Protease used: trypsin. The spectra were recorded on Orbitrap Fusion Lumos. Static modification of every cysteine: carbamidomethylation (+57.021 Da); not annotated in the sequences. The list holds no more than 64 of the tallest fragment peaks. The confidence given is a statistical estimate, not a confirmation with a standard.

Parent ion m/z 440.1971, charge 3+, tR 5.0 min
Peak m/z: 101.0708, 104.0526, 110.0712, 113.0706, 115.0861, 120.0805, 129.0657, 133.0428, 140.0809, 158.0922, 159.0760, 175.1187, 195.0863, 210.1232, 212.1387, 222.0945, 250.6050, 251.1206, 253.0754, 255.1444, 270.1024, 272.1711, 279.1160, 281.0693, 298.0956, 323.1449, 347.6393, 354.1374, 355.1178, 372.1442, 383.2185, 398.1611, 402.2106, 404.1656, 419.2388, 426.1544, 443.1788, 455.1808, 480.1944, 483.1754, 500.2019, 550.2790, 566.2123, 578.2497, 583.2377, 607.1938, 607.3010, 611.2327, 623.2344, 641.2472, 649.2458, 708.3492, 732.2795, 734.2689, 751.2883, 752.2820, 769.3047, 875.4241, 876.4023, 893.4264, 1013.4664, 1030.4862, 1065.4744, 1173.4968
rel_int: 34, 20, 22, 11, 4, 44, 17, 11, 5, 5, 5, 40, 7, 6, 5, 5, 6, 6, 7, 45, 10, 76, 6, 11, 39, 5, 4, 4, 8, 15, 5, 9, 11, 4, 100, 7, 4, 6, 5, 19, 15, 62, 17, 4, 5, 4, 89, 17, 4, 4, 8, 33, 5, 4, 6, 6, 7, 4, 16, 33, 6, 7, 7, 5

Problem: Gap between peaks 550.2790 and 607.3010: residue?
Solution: Gap 57.0220: glycine (G), residue mass 57.0215.

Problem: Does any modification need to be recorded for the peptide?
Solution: None to report.

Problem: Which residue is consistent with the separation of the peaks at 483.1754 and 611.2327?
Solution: Difference 128.0573, in line with glutamine (Q) (residue mass 128.0586).

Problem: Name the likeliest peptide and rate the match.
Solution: GACHGQTGMFPR - confident, 99%

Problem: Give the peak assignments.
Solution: 101.0708 -> a2, 104.0526 -> Imm-M, 110.0712 -> Imm-H, 120.0805 -> Imm-F, 129.0657 -> b2, 133.0428 -> Imm-C(cam), 158.0922 -> y1-NH3, 159.0760 -> int(TG), 175.1187 -> y1, 195.0863 -> int(HG), 210.1232 -> y3(2+), 251.1206 -> int(MF-CO), 255.1444 -> y2-NH3, 270.1024 -> int(CH-CO), 272.1711 -> y2, 279.1160 -> int(MF), 298.0956 -> int(CH), 323.1449 -> int(HGQ), 347.6393 -> b7-H2O(2+), 355.1178 -> int(CHG), 398.1611 -> a4, 402.2106 -> y3-NH3, 419.2388 -> y3, 426.1544 -> b4, 455.1808 -> a5, 483.1754 -> b5, 550.2790 -> y4, 583.2377 -> a6, 607.3010 -> y5, 611.2327 -> b6, 708.3492 -> y6, 751.2883 -> b8-H2O, 752.2820 -> b8-NH3, 769.3047 -> b8, 875.4241 -> y8-H2O, 876.4023 -> y8-NH3, 893.4264 -> y8, 1013.4664 -> y9-NH3, 1030.4862 -> y9, 1173.4968 -> y10-NH3